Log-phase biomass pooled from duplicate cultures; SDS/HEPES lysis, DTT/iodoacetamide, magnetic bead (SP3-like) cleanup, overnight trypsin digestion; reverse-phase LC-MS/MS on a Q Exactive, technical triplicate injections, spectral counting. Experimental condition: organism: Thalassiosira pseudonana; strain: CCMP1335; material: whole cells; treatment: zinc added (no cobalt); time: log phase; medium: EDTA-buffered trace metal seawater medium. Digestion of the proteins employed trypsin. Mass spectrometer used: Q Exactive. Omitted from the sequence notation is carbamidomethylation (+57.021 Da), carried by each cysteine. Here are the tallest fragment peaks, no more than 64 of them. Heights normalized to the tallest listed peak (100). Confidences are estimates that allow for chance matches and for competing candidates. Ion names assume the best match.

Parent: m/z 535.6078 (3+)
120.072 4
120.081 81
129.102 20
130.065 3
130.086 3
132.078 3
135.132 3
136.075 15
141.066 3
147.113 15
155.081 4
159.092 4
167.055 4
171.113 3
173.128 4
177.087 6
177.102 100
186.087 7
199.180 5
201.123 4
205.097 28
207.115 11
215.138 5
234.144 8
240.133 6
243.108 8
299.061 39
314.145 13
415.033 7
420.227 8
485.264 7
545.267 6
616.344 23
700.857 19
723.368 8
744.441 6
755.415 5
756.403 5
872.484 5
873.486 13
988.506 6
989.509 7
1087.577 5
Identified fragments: 147.113 -> y1, 234.144 -> y2, 420.227 -> y3, 616.344 -> y5, 744.441 -> y6, 873.486 -> y7, 988.506 -> y8, 1087.577 -> y9, 700.857 -> y12++, 205.097 -> b2, 129.102 -> y1-H2O, 130.086 -> y1-NH3, 177.102 -> a2, 186.087 -> int. AN, 243.108 -> int. NQ, 314.145 -> int. ANQ, 120.081 -> F immonium, 159.092 -> W immonium, 989.509 -> y8 13C
Match: GFANQVDEKPVWSK
Chance of being right: 99%
Could also be: none found
Molecular formula: C73H109N19O22 | Theoretical neutral mass: 1603.7995 Da | Observed mass: 1603.802 Da | Order not shown by the fragments: G1-F2, A3-Q5, P10-V11